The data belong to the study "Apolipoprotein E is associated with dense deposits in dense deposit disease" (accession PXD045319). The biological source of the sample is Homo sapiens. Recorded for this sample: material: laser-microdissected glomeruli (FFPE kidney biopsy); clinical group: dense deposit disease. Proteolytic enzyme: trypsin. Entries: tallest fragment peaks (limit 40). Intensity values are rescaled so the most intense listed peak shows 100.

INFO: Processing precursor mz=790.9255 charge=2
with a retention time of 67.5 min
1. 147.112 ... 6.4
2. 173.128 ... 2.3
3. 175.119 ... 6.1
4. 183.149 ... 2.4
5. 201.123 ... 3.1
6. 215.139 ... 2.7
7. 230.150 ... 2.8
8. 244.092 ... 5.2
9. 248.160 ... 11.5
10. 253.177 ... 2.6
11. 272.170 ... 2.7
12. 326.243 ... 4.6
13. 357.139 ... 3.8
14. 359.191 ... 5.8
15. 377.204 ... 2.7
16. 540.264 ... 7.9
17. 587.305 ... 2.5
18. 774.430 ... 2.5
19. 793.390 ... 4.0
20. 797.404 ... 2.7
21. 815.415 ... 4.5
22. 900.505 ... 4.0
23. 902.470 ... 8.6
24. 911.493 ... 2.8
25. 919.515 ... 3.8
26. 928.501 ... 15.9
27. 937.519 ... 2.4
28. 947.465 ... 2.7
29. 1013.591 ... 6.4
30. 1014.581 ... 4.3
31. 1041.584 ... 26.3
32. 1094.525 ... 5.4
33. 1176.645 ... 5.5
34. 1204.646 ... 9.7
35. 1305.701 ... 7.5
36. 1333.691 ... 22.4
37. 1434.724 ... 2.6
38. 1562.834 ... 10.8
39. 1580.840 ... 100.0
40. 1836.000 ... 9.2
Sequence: RPW(kyn)NVASLIYETK
Chance of being right: 0.80
Alternatives: other (prob. 0.20)
Precursor neutral mass: 1579.836 Da
Annotation:
1. 147.112 ... 6.4 <y(1)>
2. 173.128 ... 2.3 <none>
3. 175.119 ... 6.1 <none>
4. 183.149 ... 2.4 <none>
5. 201.123 ... 3.1 <none>
6. 215.139 ... 2.7 <none>
7. 230.150 ... 2.8 <y(2)-H2O>
8. 244.092 ... 5.2 <none>
9. 248.160 ... 11.5 <y(2)>
10. 253.177 ... 2.6 <none>
11. 272.170 ... 2.7 <none>
12. 326.243 ... 4.6 <none>
13. 357.139 ... 3.8 <none>
14. 359.191 ... 5.8 <y(3)-H2O>
15. 377.204 ... 2.7 <y(3)>
16. 540.264 ... 7.9 <y(4)>
17. 587.305 ... 2.5 <none>
18. 774.430 ... 2.5 <none>
19. 793.390 ... 4.0 <none>
20. 797.404 ... 2.7 <b(7)-H2O>
21. 815.415 ... 4.5 <b(7)>
22. 900.505 ... 4.0 <a(8)>
23. 902.470 ... 8.6 <none>
24. 911.493 ... 2.8 <none>
25. 919.515 ... 3.8 <none>
26. 928.501 ... 15.9 <b(8)>
27. 937.519 ... 2.4 <none>
28. 947.465 ... 2.7 <none>
29. 1013.591 ... 6.4 <a(9)>
30. 1014.581 ... 4.3 <none>
31. 1041.584 ... 26.3 <b(9)>
32. 1094.525 ... 5.4 <none>
33. 1176.645 ... 5.5 <a(10)>
34. 1204.646 ... 9.7 <b(10)>
35. 1305.701 ... 7.5 <a(11)>
36. 1333.691 ... 22.4 <b(11)>
37. 1434.724 ... 2.6 <b(12)>
38. 1562.834 ... 10.8 <none>
39. 1580.840 ... 100.0 <parent>
40. 1836.000 ... 9.2 <none>